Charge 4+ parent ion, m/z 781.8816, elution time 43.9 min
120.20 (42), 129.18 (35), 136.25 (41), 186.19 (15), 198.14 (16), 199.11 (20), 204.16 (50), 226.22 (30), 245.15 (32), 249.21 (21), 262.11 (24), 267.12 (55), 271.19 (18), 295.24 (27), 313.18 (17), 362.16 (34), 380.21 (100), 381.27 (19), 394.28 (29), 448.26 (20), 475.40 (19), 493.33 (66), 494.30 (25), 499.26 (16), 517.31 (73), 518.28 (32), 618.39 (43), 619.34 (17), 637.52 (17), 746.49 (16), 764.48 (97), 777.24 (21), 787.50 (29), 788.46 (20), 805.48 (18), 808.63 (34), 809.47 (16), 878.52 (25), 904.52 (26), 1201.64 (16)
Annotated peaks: 204.16: y2 +GK; 517.31: y5 +PTD; 618.39: y6 +T; 878.52: y8 +FI; 1201.64: y11 +DAH; 808.63: y15++; 267.12: b2 +EH; 380.21: b3 +I; 493.33: b4 +I; 805.48: b7 +PQS; 904.52: b8 +V; 129.18: y1-H2O; 186.19: y2-H2O; 499.26: y5-H2O; 249.21: b2-H2O; 362.16: b3-H2O; 787.50: b7-H2O; 120.20: imm. F; 381.27: b3 iso1; 494.30: b4 iso1; 518.28: y5 iso1; 619.34: y6 iso1
Ranked matches:
1. EHIIPQSVFNEQSPM[Oxidation]VADAHFITPTDGK 0.90
PTMs: oxidation on M15 | Monoisotopic mass: 3123.4972 Da | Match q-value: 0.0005 | From protein: Endonuclease I (NU08_0390, A0A444W582) | Order taken from the database: E1-H2, P5-S7, F9-S13, P14-A17, D18-H20, F21-I22, P24-D26, G27-K28

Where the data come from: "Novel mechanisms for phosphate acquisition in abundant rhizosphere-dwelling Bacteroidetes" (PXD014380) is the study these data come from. Sample species: Flavobacterium sp. 316. Proteolytic enzyme: trypsin. The peptides were measured on Orbitrap Fusion ETD. Low-resolution MS/MS; allow 0.5 m/z on fragment masses.